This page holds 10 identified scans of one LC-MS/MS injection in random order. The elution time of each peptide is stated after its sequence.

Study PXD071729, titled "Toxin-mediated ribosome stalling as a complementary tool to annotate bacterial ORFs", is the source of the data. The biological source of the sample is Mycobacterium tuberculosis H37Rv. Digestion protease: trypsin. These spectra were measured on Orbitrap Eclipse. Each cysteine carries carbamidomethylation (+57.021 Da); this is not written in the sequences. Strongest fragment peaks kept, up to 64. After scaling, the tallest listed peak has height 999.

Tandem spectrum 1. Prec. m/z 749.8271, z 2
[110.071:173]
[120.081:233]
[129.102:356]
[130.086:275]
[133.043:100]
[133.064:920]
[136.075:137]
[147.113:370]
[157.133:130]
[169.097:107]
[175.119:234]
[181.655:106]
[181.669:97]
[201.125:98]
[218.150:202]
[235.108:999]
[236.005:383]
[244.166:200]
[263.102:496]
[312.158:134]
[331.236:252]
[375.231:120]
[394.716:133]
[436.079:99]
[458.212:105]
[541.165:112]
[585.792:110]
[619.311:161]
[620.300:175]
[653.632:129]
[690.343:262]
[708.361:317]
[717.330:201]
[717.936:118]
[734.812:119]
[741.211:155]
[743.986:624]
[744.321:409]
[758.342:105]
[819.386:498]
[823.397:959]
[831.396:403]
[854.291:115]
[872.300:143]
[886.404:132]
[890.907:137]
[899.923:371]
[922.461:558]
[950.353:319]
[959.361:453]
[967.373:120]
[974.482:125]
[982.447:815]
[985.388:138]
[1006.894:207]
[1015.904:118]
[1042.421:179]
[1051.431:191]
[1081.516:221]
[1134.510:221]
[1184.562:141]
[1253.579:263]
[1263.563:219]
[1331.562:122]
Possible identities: {"GGMGDVYEAEDTVR": "99%"}
Assigned peaks: 175.12 y1, 375.23 y3, 619.31 y5, 690.34 y6, 819.39 y7, 982.45 y8, 1081.52 y9, 1253.58 y11, 136.08 Y immonium
Eluted at 64.1 min

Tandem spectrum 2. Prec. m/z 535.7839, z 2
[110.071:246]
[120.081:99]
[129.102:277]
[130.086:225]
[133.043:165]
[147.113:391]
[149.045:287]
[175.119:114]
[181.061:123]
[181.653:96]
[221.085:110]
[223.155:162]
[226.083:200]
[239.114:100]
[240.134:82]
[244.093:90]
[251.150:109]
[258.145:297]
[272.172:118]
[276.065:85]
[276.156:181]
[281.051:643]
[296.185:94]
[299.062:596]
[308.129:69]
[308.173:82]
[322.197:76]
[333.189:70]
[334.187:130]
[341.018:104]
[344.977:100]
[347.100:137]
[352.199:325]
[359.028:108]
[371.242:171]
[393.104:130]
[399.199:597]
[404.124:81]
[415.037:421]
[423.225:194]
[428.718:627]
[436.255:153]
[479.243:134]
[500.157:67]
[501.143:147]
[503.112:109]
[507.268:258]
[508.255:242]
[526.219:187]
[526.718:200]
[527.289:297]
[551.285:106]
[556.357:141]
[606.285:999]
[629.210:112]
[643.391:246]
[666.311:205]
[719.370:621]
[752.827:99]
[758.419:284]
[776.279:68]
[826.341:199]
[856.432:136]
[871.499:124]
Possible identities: {"LTHIGSETGR": "99%"}
Assigned peaks: 175.12 y1, 333.19 y3, 606.29 y6, 719.37 y7, 856.43 y8, 428.72 y8 2+, 479.24 y9 2+, 352.20 b3, 334.19 b3-H2O, 240.13 internal-IGS-H2O, 258.15 internal-IGS, 308.17 internal-HIG, 110.07 H immonium
Probably mixed in: QNCDQFEK, charge 2, m/z 534.72; its peaks: 147.11 y1, 276.16 y2, 423.23 y3, 551.29 y4, 666.31 y5, 826.34 y6
Eluted at 27.7 min

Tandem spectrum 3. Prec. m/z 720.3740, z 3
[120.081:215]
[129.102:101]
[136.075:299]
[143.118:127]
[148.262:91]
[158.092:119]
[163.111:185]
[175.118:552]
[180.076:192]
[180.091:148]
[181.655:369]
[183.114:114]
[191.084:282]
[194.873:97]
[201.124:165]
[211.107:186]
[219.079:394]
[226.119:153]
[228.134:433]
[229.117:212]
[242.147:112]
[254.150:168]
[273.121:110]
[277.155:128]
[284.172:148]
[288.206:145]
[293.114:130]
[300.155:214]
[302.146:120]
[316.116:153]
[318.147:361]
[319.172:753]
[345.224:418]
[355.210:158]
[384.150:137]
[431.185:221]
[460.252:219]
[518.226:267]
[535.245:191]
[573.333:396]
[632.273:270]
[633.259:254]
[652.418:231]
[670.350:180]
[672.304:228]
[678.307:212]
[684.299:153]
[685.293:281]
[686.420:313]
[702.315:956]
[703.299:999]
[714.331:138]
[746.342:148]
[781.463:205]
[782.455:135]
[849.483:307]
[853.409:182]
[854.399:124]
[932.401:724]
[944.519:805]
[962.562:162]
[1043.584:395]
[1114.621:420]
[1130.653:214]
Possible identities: {"M[Oxidation]AVEADLADLAVYEALLAHK": "99%"}
Assigned peaks: 284.17 y2, 355.21 y3, 652.42 y6, 781.46 y7, 944.52 y8, 1043.58 y9, 1114.62 y10, 219.08 b2, 318.15 b3, 518.23 b5, 633.26 b6, 746.34 b7, 932.40 b9, 129.10 y1-H2O, 254.15 b3-CH4SO, 191.08 a2, 300.16 internal-AVE, 316.12 internal-EAD, 136.08 Y immonium
Eluted at 109.0 min

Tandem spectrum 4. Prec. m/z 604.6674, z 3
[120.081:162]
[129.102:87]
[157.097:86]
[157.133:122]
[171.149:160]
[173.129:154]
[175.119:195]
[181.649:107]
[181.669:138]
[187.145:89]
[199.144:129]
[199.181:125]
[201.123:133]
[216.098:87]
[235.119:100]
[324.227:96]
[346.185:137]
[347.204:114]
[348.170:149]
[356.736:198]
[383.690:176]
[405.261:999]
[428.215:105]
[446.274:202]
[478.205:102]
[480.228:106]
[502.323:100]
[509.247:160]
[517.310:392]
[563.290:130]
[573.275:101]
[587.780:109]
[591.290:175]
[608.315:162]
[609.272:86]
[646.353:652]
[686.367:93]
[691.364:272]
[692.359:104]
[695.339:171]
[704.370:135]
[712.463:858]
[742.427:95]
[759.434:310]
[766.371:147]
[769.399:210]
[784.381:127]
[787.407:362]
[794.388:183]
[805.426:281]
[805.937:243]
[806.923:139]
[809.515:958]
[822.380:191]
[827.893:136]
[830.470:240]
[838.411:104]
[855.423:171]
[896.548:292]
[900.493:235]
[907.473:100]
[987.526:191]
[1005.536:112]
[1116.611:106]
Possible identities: {"VVPESLAGASAAIEAVTAR": "99%"}
Assigned peaks: 175.12 y1, 347.20 y3, 446.27 y4, 517.31 y5, 646.35 y6, 759.43 y7, 830.47 y8, 1116.61 y12, 199.14 b2, 171.15 a2
Probably mixed in: ENPHILTLSPPILLEK, charge 3, m/z 605.35; its peaks: 478.21 b4, 502.32 y4, 591.29 b5, 704.37 b6, 712.46 y6, 805.43 b7, 809.52 y7, 896.55 y8, 1005.54 b9
Eluted at 100.8 min

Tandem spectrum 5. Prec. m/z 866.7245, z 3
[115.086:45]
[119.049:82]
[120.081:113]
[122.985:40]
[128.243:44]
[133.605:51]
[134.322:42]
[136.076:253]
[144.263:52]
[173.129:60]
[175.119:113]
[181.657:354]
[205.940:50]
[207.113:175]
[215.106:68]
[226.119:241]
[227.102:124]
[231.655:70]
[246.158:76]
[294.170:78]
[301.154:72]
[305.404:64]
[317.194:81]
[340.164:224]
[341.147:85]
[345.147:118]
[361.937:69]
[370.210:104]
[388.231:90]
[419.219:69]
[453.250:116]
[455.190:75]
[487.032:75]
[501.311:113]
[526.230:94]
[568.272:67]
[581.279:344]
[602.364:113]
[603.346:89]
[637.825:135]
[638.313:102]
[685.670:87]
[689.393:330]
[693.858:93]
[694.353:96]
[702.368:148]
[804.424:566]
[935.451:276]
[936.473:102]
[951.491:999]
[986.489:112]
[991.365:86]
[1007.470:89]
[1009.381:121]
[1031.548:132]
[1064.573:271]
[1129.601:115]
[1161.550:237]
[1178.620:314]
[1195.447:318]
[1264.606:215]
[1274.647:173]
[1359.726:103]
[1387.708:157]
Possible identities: {"YATDGDDDGVADPQNLFDSTLAAAR": "99%"}
Assigned peaks: 175.12 y1, 246.16 y2, 317.19 y3, 388.23 y4, 501.31 y5, 602.36 y6, 689.39 y7, 804.42 y8, 951.49 y9, 1064.57 y10, 1178.62 y11, 702.37 y13 2+, 1009.38 b10, 1195.45 b12, 693.86 y13-NH3 2+, 991.37 b10-H2O, 207.11 a2, 226.12 internal-PQ, 340.16 internal-PQN, 341.15 internal-DPQ, 455.19 internal-DPQN, 120.08 F immonium, 136.08 Y immonium, 694.35 y13-NH3 2+ iso1
Eluted at 102.1 min

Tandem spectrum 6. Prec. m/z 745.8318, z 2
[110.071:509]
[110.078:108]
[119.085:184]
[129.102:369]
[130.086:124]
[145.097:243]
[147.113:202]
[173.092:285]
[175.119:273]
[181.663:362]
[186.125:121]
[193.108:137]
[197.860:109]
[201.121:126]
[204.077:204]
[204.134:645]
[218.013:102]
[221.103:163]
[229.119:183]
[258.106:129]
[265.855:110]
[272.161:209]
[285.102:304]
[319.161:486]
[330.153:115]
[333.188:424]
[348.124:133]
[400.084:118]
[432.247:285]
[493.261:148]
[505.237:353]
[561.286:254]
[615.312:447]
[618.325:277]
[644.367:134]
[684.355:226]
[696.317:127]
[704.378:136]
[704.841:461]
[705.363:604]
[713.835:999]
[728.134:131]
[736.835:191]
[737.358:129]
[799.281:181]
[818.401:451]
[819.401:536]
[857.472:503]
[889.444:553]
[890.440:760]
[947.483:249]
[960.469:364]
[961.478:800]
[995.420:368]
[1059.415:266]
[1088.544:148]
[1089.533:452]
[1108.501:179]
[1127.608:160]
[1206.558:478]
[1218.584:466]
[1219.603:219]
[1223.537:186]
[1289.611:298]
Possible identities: {"HM[Oxidation]GSDWSIEIDGK": "99%"}
Assigned peaks: 147.11 y1, 204.13 y2, 319.16 y3, 432.25 y4, 561.29 y5, 947.48 y8, 1206.56 y11, 285.10 b2, 1059.42 b9, 129.10 y1-H2O, 130.09 y1-NH3, 186.13 y2-H2O, 221.10 b2-CH4SO, 799.28 b7-H2O, 995.42 b9-CH4SO, 1108.50 b10-CH4SO, 1223.54 b11-CH4SO, 713.84 parent-CH4SO 2+, 736.84 parent-H2O 2+, 110.07 H immonium
Probably mixed in: TAVEQAAAELGDTGR, charge 2, m/z 744.87; its peaks: 173.09 b2, 175.12 y1, 272.16 b3, 333.19 y3, 505.24 y5, 818.40 y8, 960.47 y10
Eluted at 67.7 min

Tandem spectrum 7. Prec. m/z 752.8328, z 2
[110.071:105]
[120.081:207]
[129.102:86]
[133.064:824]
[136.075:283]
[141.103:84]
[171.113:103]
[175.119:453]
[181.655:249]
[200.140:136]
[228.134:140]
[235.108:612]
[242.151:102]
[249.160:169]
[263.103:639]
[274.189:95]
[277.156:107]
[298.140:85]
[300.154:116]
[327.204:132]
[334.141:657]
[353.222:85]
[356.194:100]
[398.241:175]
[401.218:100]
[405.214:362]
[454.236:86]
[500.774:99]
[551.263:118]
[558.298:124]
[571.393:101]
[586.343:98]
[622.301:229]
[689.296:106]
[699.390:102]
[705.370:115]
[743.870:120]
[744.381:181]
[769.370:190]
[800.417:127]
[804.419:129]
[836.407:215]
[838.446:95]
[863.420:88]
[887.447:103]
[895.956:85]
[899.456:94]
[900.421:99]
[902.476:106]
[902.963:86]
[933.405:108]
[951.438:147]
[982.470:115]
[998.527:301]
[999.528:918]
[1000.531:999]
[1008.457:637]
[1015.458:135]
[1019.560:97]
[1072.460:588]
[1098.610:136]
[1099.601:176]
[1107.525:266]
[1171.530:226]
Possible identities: {"DFAVGDMFATQM[Oxidation]R": "99%"}
Assigned peaks: 175.12 y1, 551.26 y4, 622.30 y5, 769.37 y6, 1072.46 y9, 1171.53 y10, 263.10 b2, 334.14 b3, 705.37 y6-CH4SO, 836.41 y7-CH4SO, 951.44 y8-CH4SO, 1008.46 y9-CH4SO, 1107.53 y10-CH4SO, 235.11 a2, 228.13 internal-AVG, 120.08 F immonium
Eluted at 92.1 min

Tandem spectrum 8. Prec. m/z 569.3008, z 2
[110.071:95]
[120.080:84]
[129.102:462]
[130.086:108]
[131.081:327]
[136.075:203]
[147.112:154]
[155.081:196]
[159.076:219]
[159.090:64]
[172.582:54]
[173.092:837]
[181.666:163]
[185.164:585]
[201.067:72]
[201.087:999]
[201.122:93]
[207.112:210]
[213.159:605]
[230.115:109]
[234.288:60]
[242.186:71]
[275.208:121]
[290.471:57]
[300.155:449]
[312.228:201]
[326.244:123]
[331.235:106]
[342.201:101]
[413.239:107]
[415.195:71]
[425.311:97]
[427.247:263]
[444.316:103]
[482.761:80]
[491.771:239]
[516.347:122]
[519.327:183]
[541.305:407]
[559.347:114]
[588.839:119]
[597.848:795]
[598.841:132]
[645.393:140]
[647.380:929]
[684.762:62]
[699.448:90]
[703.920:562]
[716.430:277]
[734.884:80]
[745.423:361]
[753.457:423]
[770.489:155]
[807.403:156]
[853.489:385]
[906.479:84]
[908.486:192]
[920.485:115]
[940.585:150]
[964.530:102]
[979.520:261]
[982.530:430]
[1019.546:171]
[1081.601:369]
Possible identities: {"SAAYWDILAK": "99%"}
Assigned peaks: 147.11 y1, 331.24 y3, 444.32 y4, 559.35 y5, 745.42 y6, 908.49 y7, 979.52 y8, 159.08 b2, 230.12 b3, 129.10 y1-H2O, 130.09 y1-NH3, 201.12 y2-NH3, 131.08 a2, 136.08 Y immonium, 159.09 W immonium
Probably mixed in: AEVLVLVEHAEGALKK, charge 3, m/z 569.33; its peaks: 201.09 b2, 275.21 y2, 300.16 b3, 413.24 b4, 516.35 y5, 645.39 y6, 716.43 y7, 853.49 y8, 982.53 y9, 1081.60 y10
Eluted at 94.3 min

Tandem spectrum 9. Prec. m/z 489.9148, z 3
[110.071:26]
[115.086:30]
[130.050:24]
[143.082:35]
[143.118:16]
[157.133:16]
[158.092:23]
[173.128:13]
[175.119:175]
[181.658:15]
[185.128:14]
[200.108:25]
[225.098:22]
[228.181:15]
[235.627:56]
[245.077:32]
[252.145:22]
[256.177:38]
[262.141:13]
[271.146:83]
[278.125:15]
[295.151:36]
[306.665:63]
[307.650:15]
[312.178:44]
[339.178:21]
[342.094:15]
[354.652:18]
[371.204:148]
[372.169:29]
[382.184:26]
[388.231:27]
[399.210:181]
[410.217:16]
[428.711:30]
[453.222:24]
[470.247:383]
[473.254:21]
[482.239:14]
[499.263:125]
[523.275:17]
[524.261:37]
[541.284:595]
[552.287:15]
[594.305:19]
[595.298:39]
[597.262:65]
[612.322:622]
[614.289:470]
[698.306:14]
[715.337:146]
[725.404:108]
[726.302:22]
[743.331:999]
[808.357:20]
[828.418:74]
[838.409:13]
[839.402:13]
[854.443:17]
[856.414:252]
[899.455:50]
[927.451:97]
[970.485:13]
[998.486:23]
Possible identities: {"RVDQDELAAASHR": "99%"}
Assigned peaks: 175.12 y1, 312.18 y2, 399.21 y3, 200.11 y3 2+, 470.25 y4, 235.63 y4 2+, 541.28 y5, 271.15 y5 2+, 612.32 y6, 306.67 y6 2+, 725.40 y7, 854.44 y8, 256.18 b2, 371.20 b3, 499.26 b4, 614.29 b5, 307.65 b5 2+, 743.33 b6, 372.17 b6 2+, 856.41 b7, 428.71 b7 2+, 927.45 b8, 998.49 b9, 158.09 y1-NH3, 295.15 y2-NH3, 382.18 y3-NH3, 453.22 y4-NH3, 523.28 y5-H2O, 524.26 y5-NH3, 262.14 y5-H2O 2+, 594.31 y6-H2O, 595.30 y6-NH3, 482.24 b4-NH3, 597.26 b5-NH3, 726.30 b6-NH3, 838.41 b7-H2O, 228.18 a2, 715.34 a6, 828.42 a7, 899.46 a8, 115.09 internal-AA-CO, 143.08 internal-AA, 157.13 internal-LA-CO, 185.13 internal-LA, 225.10 internal-SH, 245.08 internal-DE, 110.07 H immonium
Eluted at 35.6 min

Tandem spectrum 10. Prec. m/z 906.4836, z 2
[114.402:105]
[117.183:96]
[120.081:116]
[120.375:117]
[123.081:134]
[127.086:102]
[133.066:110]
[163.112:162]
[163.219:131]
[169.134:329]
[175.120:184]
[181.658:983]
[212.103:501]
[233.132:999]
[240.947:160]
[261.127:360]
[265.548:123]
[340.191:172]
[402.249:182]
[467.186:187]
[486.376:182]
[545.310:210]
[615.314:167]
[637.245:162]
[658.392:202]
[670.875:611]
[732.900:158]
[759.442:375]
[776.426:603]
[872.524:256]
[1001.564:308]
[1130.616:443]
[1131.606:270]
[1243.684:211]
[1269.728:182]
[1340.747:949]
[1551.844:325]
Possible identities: {"M[Oxidation]IPNPLEELTLEQLR": "99%"}
Assigned peaks: 175.12 y1, 545.31 y4, 658.39 y5, 759.44 y6, 872.52 y7, 1001.56 y8, 1130.62 y9, 1243.68 y10, 1340.75 y11, 670.88 y11 2+, 1551.84 y13, 776.43 y13 2+, 261.13 b2, 233.13 a2, 212.10 internal-PN, 340.19 internal-PLE
Eluted at 110.2 min